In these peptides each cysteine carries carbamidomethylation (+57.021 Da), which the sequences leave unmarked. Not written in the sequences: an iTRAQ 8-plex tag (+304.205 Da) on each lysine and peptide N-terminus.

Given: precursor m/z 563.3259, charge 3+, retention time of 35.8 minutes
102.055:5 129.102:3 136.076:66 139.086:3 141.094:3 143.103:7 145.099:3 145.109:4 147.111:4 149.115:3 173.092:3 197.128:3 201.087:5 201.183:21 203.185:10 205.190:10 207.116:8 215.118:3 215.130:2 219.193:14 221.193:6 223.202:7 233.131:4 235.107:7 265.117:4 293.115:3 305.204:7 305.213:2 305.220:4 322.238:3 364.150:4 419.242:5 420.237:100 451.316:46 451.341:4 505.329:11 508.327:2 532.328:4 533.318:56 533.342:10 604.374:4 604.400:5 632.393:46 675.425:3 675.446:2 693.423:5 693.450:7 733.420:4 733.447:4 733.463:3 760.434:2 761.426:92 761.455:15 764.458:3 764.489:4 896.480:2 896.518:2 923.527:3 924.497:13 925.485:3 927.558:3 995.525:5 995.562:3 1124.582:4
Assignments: 102.055 E immonium | 136.076 Y immonium | 173.092 AE-CO internal | 201.087 AE internal | 235.107 YA internal | 265.117 EY-CO internal | 293.115 EY internal | 305.213 intact tag | 364.150 EYA internal | 420.237 b1 | 451.316 y1 | 505.329 a2 | 533.318 b2 | 604.400 a3 | 632.393 b3 | 675.425 y3-H2O | 693.450 y3 | 761.426 b4 | 764.489 y4 | 924.497 b5 | 927.558 y5 | 995.525 b6 | 1124.582 b7
Rank 1: DIVEYAELK
Reliability: confident
Other possibilities: none in contention
Modifications: only the fixed ones
Formula: C63[13C]14H126N16[15N]2O23
Error: -5.6 ppm
Source protein: Cytoplasmic FMR1-interacting protein (CYFIP1, M3WIC1)
Location: 982-990
Organism: Felis catus
Order not fixed by the main ion series: none

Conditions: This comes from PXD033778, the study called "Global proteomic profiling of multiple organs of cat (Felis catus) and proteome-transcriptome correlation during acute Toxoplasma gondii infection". Sample species: Felis catus. The sample: time: 7 days post-infection. Digestion of the proteins employed trypsin. Recorded on TripleTOF 5600.